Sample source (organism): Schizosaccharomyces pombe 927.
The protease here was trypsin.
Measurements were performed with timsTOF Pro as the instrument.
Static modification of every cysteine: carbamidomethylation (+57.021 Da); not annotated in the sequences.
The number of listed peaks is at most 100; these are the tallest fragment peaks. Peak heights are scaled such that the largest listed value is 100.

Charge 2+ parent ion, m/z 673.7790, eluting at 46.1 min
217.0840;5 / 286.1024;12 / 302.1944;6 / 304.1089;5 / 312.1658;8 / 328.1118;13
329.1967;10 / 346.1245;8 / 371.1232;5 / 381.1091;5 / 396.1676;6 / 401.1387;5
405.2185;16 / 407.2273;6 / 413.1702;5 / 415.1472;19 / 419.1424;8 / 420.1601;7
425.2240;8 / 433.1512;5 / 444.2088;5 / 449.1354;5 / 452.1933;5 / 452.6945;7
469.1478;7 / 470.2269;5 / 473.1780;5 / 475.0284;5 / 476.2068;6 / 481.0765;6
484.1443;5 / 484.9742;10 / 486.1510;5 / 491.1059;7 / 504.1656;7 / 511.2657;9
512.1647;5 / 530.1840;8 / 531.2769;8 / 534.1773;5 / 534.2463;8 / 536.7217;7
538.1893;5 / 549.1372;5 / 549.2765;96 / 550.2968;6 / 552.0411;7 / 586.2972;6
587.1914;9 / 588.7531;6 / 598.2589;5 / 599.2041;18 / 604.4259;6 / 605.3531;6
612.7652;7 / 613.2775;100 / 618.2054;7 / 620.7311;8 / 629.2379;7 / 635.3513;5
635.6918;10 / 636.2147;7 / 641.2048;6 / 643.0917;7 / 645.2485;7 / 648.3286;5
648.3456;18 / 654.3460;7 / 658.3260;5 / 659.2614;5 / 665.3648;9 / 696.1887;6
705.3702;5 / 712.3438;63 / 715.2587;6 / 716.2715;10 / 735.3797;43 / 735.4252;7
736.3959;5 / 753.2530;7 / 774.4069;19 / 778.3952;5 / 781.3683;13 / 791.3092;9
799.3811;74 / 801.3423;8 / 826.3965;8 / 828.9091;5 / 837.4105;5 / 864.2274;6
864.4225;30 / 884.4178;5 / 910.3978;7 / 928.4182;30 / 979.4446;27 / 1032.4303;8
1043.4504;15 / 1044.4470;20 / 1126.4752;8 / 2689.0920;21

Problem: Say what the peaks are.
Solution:
b3-H2O: 286.1024
internal-TDE: 346.1245
b4: 419.1424
y3-NH3: 452.1933
y5-CH4SO: 549.2765
y5: 613.2775
y6-CH4SO: 648.3456
y6: 712.3438
b7-H2O: 716.2715
y7-CH4SO: 735.3797
y7-H2O: 781.3683
b8: 791.3092
y7: 799.3811
y8-CH4SO: 864.4225
y8-H2O: 910.3978
y8: 928.4182
y9-CH4SO: 979.4446
y9: 1043.4504
y10-H2O: 1126.4752

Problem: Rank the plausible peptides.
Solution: DSTDESVGSFM(ox)R, 99%

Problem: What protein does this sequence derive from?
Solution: Protoporphyrinogen oxidase (hem14, Q10062), residues 146 to 157.

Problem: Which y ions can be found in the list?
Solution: y5, y6, y7, y8 and y9.